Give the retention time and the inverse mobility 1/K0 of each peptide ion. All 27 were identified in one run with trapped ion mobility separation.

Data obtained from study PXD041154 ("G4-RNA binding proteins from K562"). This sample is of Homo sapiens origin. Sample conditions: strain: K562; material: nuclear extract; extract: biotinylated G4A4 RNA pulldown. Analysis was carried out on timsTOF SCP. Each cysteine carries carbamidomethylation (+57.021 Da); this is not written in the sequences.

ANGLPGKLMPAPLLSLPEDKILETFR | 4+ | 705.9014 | 42.2 min | 0.944
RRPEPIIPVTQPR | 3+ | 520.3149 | 15.7 min | 0.827
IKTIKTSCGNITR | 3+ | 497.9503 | 10.4 min | 0.730
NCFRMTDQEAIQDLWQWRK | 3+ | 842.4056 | 34.7 min | 1.012
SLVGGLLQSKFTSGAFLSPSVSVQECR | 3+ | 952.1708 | 39.2 min | 1.006
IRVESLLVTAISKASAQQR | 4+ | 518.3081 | 33.9 min | 0.797
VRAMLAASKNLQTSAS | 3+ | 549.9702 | 16.2 min | 0.760
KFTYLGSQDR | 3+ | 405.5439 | 16.2 min | 0.697
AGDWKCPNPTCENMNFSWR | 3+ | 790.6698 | 28.4 min | 0.851
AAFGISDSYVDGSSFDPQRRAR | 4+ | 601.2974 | 26.1 min | 0.814
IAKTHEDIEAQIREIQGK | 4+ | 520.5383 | 20.7 min | 0.809
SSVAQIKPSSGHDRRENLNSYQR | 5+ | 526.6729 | 11.9 min | 0.833
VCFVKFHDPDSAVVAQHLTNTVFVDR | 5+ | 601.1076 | 31.1 min | 0.891
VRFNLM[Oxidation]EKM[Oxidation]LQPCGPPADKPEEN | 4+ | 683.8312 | 19.9 min | 0.799
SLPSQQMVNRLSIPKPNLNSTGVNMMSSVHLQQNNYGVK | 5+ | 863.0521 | 31.5 min | 1.026
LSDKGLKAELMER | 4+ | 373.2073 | 19.2 min | 0.736
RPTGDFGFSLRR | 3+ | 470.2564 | 20.3 min | 0.772
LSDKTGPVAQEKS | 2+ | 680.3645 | 8.7 min | 0.929
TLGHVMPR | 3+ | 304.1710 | 12.3 min | 0.686
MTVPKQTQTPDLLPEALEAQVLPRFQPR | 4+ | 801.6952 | 38.6 min | 1.022
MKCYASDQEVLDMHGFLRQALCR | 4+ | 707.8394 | 32.3 min | 0.901
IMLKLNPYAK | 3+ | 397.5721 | 23.4 min | 0.763
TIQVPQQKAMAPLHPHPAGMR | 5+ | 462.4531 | 17.0 min | 0.798
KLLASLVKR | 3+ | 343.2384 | 15.1 min | 0.699
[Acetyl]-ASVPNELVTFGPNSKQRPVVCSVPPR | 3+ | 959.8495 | 31.5 min | 1.211
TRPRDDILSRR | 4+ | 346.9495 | 10.1 min | 0.659
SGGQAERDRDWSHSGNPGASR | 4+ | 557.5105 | 9.5 min | 0.793